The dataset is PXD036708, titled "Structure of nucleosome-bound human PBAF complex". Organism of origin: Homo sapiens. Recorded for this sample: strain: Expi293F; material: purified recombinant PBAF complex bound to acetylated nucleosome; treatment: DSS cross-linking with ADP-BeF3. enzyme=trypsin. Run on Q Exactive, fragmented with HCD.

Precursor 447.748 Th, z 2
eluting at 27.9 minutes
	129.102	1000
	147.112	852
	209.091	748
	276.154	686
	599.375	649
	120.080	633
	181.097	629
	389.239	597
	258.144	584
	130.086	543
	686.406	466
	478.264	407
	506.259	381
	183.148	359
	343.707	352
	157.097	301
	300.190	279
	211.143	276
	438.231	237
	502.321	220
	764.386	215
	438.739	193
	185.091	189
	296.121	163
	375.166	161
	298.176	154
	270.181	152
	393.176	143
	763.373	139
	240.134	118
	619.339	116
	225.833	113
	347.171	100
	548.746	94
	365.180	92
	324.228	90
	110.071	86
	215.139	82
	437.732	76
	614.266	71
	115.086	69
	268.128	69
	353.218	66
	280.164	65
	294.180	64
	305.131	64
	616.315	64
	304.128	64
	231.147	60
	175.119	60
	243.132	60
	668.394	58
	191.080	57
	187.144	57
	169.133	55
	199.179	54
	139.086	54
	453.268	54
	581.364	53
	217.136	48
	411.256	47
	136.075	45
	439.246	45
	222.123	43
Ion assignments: y1-H2O at 129.102 | y1 at 147.112 | b2 at 209.091 | y2 at 276.154 | y5 at 599.375 | a2 at 181.097 | y3 at 389.239 | y2-H2O at 258.144 | y1-NH3 at 130.086 | y6 at 686.406 | a5 at 478.264 | b5 at 506.259 | int PL-CO at 183.148 | y6^2 at 343.707 | int PS-CO at 157.097 | y5^2 at 300.190 | int PL at 211.143 | y4 at 502.321 | p-H2O^2 at 438.739 | int PS at 185.091 | b3 at 296.121 | b4-H2O at 375.166 | int SPL at 298.176 | b4 at 393.176 | b6 at 619.339 | a4 at 365.180 | int PLL at 324.228 | int LE-CO at 215.139 | a3 at 268.128 | int SPL-H2O at 280.164 | int LE at 243.132 | y6-H2O at 668.394 | b2-H2O at 191.080 | int PLLE at 453.268 | y5-H2O at 581.364 | int SPLL at 411.256
Leading candidate: (pyro)-EPSPLLEK
Assignment confidence: fair
Observed mass: 893.481 Da